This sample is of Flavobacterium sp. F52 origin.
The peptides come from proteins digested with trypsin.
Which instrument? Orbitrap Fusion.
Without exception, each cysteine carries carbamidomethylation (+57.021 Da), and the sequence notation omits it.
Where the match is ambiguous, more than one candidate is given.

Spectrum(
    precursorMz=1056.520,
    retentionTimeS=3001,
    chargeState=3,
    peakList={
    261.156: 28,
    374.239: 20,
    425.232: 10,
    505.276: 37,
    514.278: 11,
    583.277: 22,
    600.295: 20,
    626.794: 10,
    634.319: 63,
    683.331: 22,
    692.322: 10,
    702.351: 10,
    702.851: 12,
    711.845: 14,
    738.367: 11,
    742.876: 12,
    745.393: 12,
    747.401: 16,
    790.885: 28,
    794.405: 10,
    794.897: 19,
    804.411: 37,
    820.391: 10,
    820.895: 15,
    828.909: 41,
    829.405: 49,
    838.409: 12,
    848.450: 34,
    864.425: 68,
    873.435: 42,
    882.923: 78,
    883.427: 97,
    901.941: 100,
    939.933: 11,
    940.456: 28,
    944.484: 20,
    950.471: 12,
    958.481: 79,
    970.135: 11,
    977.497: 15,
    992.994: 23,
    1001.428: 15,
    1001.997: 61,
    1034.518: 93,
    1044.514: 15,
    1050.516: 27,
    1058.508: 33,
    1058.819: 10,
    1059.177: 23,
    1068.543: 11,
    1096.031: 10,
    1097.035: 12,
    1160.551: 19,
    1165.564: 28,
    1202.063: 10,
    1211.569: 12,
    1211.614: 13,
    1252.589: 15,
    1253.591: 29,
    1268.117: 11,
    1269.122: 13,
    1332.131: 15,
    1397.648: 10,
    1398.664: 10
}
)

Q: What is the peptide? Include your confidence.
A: IEFDSVIKDELNPSSAGLSMGETIEMINK (confident)

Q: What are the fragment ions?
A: y2 (261.156); y3 (374.239); y4 (505.276); y10^2 (583.277); y11^2 (626.794); y5 (634.319); y12^2 (683.331); b12^2 (702.351); y13-H2O^2 (702.851); y13^2 (711.845); y14-H2O^2 (738.367); y6 (747.401); y15^2 (790.885); b14^2 (794.405); b7 (804.411); b15-H2O^2 (828.909); b15-NH3^2 (829.405); y7 (848.450); b16-H2O^2 (864.425); b16^2 (873.435); y17^2 (882.923); y17^2 M+1 (883.427); b17^2 (901.941); y18^2 (939.933); b18^2 (958.481); y8 (977.497); b19-H2O^2 (992.994); b19^2 (1001.997); y9 (1034.518); precursor-H2O^3 (1050.516); b20-H2O^2 (1058.508); b21^2 (1096.031); b22^2 (1160.551); y10 (1165.564); b23-H2O^2 (1202.063); y11 (1252.589); b25^2 (1332.131); b26^2 (1397.648)